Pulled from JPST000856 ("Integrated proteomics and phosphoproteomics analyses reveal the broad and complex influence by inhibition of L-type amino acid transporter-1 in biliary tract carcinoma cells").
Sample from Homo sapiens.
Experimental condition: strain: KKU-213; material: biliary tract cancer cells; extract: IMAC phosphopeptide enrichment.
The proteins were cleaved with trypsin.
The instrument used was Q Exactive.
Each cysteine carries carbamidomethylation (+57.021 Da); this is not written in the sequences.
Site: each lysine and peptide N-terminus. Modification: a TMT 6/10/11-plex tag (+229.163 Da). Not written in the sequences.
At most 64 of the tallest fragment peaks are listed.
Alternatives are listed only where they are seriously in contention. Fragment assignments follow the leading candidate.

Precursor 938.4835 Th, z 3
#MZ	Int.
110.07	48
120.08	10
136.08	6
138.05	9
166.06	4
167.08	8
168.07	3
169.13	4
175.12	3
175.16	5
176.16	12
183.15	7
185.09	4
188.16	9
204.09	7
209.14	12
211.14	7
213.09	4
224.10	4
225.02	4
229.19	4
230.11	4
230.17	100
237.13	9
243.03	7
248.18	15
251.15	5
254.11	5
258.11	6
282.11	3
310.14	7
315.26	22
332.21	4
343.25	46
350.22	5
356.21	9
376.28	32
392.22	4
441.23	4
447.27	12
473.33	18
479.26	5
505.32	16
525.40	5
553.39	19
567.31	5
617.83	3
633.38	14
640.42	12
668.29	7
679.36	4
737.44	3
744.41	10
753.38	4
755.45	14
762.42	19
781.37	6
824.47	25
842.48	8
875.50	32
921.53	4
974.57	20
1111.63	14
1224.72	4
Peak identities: {"376.28": "y1", "505.32": "y2", "633.38": "y3", "762.42": "y4", "875.50": "y5", "974.57": "y6", "1111.63": "y7", "1224.72": "y8", "343.25": "b1", "553.39": "b3", "640.42": "b4", "755.45": "b5", "744.41": "y4-H2O", "737.44": "b5-H2O", "824.47": "b6-H3PO4", "921.53": "b7-H3PO4", "315.26": "a1", "525.40": "a3", "183.15": "int(PI-CO)", "185.09": "int(PD-CO)", "209.14": "int(HV-CO)", "211.14": "int(PI)", "213.09": "int(PD)", "230.11": "int(TQ)", "237.13": "int(HV)", "251.15": "int(IH)", "258.11": "int(QE)", "310.14": "int(PPD)", "350.22": "int(IHV)", "479.26": "int(EIHV)", "668.29": "int(PPDTQE)", "110.07": "immonium H", "230.17": "whole tag"}
Suggested sequence: LPISDS(ph)PPDTQEIHVIEQEK
Probability: 70%
Competing matches: LPISDSPPDT(ph)QEIHVIEQEK (30%)
Protein match: Protein ELYS (AHCTF1, Q8WYP5); Residues: 1508-1527; Organism: Homo sapiens; Precursor neutral mass: 2812.429 Da